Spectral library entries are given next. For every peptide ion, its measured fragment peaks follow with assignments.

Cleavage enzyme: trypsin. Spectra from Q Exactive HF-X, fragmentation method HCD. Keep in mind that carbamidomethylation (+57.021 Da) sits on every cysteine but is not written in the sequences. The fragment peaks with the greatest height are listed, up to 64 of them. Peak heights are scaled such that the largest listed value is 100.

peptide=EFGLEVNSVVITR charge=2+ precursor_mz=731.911
102.057 8 a1
104.054 6
120.083 30 immonium F
129.105 8
136.078 9
143.120 23 internal GL-CO
171.115 20 internal GL
175.121 63 y1
183.115 6
183.152 7
185.168 5
187.092 10
201.126 10 internal EV-CO
215.142 6 internal IT
216.101 6
229.122 5 internal EV
231.116 23
235.093 14
243.137 13 internal LE
249.127 61 a2
259.112 46 b2-H2O
263.091 9
276.170 22 y2
277.122 17 b2
287.139 13
288.138 18
288.207 6
300.159 22 internal GLE
316.133 12 b3-H2O
334.144 40 b3
358.170 9
358.218 16
389.256 28 y3
401.224 40
419.235 12 a4
427.203 9
429.214 24 b4-H2O
445.213 8
447.229 10 b4
469.246 7
480.265 7
488.327 31 y4
500.292 6
540.285 10
558.262 19 b5-H2O
576.274 7 b5
587.396 15 y5
601.381 6
674.429 32 y6
688.383 57
714.399 24
715.383 32
771.457 7
788.473 100 y7
887.542 83 y8
891.493 5
939.463 6
998.573 8 y9-H2O
1016.586 85 y9
1025.447 6
1054.493 7
1129.669 9 y10
1186.693 38 y11
1201.557 8
Match confidence: firm

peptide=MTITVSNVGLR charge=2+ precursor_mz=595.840
101.073 12
104.055 21 immonium M
110.073 12
120.083 100
127.089 14
129.104 32
130.089 13
136.078 18
143.120 12
147.115 22
155.120 28
160.081 24
173.131 49
175.093 16
175.121 12 y1
177.105 12
183.116 17
187.147 20
191.121 10
199.184 9
201.126 36
203.124 37
205.102 46 a2
207.116 16
215.088 28 b2-H2O
215.142 17
217.141 14
223.159 12
231.121 20
233.099 39 b2
235.112 10
251.154 11
263.143 17
282.186 10
289.166 16
292.134 10
300.957 9
314.158 10
328.173 18 b3-H2O
346.125 9
429.224 10 b4-H2O
517.279 12
537.294 8
622.329 16
630.368 27
633.348 11
645.378 55 y6
743.454 13
744.451 42 y7
751.372 18
760.430 30
761.424 11
762.396 16
844.498 18
845.497 81 y8
859.506 15
891.434 29
941.582 11
958.584 29 y9
960.551 26
985.475 10
990.502 20
1042.488 12
1059.628 10 y10
Match confidence: firm

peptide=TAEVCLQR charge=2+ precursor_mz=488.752
101.073 9 immonium Q
102.057 30 immonium E
110.073 8
129.104 23
130.089 5
136.078 7
143.120 5
145.099 66 a2
147.115 7
154.100 22
157.100 57
173.095 48 b2
173.130 7
175.122 30 y1
182.095 24
183.116 19
185.094 7
187.074 20
201.091 7
201.126 23
211.110 7
221.107 11
229.121 13
239.118 10
245.128 8
249.102 15
255.149 12
258.149 14
262.155 20
267.113 15
272.175 16
284.127 5 b3-H2O
286.144 63
302.139 18 b3
303.182 8 y2
349.155 7
357.221 8
367.166 8
371.143 6
375.241 10
385.220 5
416.267 11 y3
428.268 28
431.733 9
462.274 59
479.260 20
573.307 9
576.300 40 y4
591.320 100
675.370 36 y5
690.388 62
693.382 8
711.462 39
737.403 6
775.435 7
793.401 8
794.434 24
801.420 5
804.415 54 y6
819.434 26
858.448 7
862.468 11
875.455 9 y7
876.455 96
Match confidence: good

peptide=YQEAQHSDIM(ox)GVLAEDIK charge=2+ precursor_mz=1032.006
114.664 8
114.719 12
129.104 21 y1-H2O
130.088 13 y1-NH3
136.078 25 immonium Y
147.115 36 y1
181.100 12
242.189 8 y2-H2O
245.081 7 internal ED
260.200 92 y2
275.107 9 b2-NH3
292.133 43 b2
300.931 8
316.119 9 internal AED
329.150 12 internal QEA
360.205 8
375.229 34 y3
421.177 26 b3
429.204 18 internal LAED
492.216 21 b4
504.274 31 y4
509.242 8
575.312 42 y5
620.274 15 b5
638.774 7 b11++
674.312 16
688.408 36
688.815 9
713.350 7
722.371 9 y13++
729.342 14 a6
744.853 7 b13++
757.336 36 b6
821.919 12 y15++
844.517 15
855.939 10
856.434 12
877.928 7 y16-NH3++
886.446 16 y16++
902.405 7 b16++
927.539 9
959.401 22 b8
991.003 7
991.511 23
1000.007 100 p-CH4SO++
1014.493 10
1015.523 12
1023.002 19 p-H2O++
1023.498 29 p-NH3++
1044.487 7 a9
1052.477 16
1072.483 19 b9
1104.612 11 y10
1219.541 11
1220.525 7
1242.670 17 y12-CH4SO
1306.675 26 y12
1311.630 7
1375.613 22 b12
1379.743 10 y13-CH4SO
1443.732 22 y13
1488.696 11 b13
1739.845 7
1803.816 12 b16
Match confidence: firm

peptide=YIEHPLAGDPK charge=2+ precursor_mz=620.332
101.073 3
101.109 2 immonium K
102.057 2 immonium E
110.073 15 immonium H
115.089 2
120.083 2
127.089 5
129.104 21 y1-H2O
130.088 4 y1-NH3
136.078 14 immonium Y
147.115 14 y1
155.084 6
175.122 11
211.147 2 internal PL
221.107 3
226.121 3
226.158 15 y2-H2O
228.138 2
230.117 5
235.122 2 internal HP
237.126 4
244.169 100 y2
247.111 3
249.101 3 internal EH-H2O
249.163 17 a2
264.139 5
267.113 8 internal EH
274.124 2
277.159 6 b2
292.134 2
300.915 3
300.959 3
329.186 2
408.193 3
454.236 17 internal PLAGD
468.339 5
473.258 4
473.757 6
515.269 9 a4
543.264 18 b4
573.287 5
575.308 2
576.309 4
591.296 8
592.325 5
602.317 3
603.304 3
610.821 10
611.814 2 p-NH3++
616.336 2
697.398 18 y7
702.334 2
720.341 5
721.355 2
753.405 3 b6
802.416 2
824.443 4 b7
834.458 4 y8
945.501 4 y9-H2O
946.501 8
963.505 5 y9
976.533 3
996.492 37 b9
1008.509 2
Match confidence: firm